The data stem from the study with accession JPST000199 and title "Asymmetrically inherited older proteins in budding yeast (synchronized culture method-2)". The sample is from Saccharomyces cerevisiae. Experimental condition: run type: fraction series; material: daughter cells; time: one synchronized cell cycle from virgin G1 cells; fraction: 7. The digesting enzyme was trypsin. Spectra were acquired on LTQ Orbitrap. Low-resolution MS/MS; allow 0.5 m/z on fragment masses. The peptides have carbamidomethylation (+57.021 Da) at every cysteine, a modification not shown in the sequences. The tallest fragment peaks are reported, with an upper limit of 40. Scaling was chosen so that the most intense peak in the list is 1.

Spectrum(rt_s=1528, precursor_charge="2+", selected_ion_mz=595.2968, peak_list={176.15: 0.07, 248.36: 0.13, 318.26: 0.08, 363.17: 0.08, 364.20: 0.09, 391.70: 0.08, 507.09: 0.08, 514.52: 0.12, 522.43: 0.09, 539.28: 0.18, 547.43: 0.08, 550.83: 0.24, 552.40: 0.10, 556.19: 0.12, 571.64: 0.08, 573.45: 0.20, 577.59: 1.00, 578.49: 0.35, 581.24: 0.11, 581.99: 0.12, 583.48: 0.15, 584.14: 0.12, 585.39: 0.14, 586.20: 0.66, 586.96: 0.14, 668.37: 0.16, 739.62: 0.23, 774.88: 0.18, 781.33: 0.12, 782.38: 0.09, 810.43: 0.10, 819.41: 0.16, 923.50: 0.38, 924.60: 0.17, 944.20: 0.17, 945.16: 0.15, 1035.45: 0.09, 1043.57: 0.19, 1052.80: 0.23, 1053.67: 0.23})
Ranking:
1) HENASEIYVK - high, 99%
Chemical formula: C52H80N14O18
Error: +1.3 ppm
Share of listed intensity explained: 32%
Cleavages seen: 6 of 9
Protein match: Probable phospholipase YOR022C, mitochondrial (YOR022C, Q12204)
Location: 702-711
Protein's organism: Saccharomyces cerevisiae
Assignments: b3-18 at 363.17, b3-17 at 364.20, y4 at 522.43, b5 at 539.28, parent-18(2+) at 586.20, b6 at 668.37, b7 at 781.33, y8 at 923.50, y8+i at 924.60, b9 at 1043.57, y9 at 1052.80